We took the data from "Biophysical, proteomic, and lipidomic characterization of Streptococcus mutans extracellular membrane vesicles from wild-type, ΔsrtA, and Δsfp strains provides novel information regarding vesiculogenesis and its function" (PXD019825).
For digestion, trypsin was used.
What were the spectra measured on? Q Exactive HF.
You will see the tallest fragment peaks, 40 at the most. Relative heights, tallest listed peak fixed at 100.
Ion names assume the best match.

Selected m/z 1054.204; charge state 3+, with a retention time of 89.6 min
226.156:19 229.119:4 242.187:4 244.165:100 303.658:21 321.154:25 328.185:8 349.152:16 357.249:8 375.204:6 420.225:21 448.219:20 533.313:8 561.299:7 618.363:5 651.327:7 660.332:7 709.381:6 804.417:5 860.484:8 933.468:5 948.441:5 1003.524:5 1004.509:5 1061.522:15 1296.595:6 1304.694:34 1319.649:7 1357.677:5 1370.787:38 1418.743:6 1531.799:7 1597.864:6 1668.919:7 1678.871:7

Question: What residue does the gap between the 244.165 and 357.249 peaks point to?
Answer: With a residue mass of 113.084, leucine or isoleucine (L/I) matches the gap of 113.084.

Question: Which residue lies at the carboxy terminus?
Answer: Lysine, K.

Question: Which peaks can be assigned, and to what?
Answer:
y2-H2O 226.156
internal LK 242.187
y2 244.165
a4 321.154
b4 349.152
y3 357.249
internal FNI 375.204
a5 420.225
b5 448.219
b6 561.299
y5 618.363
b13-H2O^2 651.327
b13^2 660.332
y12^2 709.381
b8 804.417
y7 860.484
b10 1003.524
y11 1304.694
b13 1319.649
y13 1531.799
y14 1678.871

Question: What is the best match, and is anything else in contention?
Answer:
#1 GAGYVLKDQATNTYFNISDNKEINFLPK [99%]

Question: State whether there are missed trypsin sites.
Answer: Total missed: 2 (after K7 and K21).

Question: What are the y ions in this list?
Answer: y2, y3, y5, y7, y11, y12, y13 and y14.